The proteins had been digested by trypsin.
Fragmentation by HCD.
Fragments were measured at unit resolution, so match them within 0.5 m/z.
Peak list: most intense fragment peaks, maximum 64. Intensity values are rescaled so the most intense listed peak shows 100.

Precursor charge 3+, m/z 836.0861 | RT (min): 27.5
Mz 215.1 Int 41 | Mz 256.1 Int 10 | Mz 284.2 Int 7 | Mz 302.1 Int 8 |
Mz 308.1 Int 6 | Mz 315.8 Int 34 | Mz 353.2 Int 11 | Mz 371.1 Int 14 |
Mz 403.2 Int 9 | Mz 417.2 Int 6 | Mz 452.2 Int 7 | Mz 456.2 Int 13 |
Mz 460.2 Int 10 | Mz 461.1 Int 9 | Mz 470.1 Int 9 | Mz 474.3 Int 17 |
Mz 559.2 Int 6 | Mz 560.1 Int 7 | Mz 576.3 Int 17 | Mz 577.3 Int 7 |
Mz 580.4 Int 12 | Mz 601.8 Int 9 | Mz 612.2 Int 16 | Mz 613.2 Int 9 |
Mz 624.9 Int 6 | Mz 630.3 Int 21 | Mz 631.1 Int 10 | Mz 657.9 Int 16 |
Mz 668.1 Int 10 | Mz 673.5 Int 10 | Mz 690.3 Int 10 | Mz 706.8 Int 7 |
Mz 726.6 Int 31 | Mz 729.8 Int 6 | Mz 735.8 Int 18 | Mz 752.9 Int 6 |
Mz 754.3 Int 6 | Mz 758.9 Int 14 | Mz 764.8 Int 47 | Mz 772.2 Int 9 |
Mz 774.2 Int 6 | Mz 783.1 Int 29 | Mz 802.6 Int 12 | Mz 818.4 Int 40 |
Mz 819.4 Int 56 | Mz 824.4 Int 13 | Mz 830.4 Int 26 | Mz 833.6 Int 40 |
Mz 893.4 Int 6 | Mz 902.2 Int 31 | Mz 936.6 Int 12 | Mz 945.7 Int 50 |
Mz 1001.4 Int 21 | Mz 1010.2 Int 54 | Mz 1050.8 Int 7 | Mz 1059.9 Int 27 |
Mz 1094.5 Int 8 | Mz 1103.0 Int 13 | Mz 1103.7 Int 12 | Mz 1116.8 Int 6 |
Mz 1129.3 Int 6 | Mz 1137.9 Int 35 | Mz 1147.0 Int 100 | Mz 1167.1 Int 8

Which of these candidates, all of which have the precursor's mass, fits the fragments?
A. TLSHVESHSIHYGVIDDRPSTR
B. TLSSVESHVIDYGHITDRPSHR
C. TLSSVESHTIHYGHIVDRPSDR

Option C: TLSSVESHTIHYGHIVDRPSDR. Looking at matched b and y ions, we get 9 for A, 10 for B and 18 for C.

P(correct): 99%
Labelled peaks: b2 (215.1), b3-H2O (284.2), b3 (302.1), y5^2+ (315.8), b4-H2O (371.1), y4-H2O (456.2), a5 (460.2), y4 (474.3), y10^2+ (576.3), y15^3+ (601.8), y5-H2O (612.2), y5 (630.3), y5 iso1 (631.1), y11^2+ (657.9), y12^2+ (726.6), y19^3+ (735.8), y20^3+ (764.8), y13^2+ (783.1), y21^3+ (802.6), y14-H2O^2+ or b8-NH3 (824.4), parent-H2O^3+ (830.4), y14^2+ (833.6), y15^2+ (902.2), y16-H2O^2+ (936.6), y16^2+ (945.7), y17^2+ (1010.2), y18^2+ (1059.9), y9 (1094.5), y19^2+ (1103.0), y20^2+ (1147.0)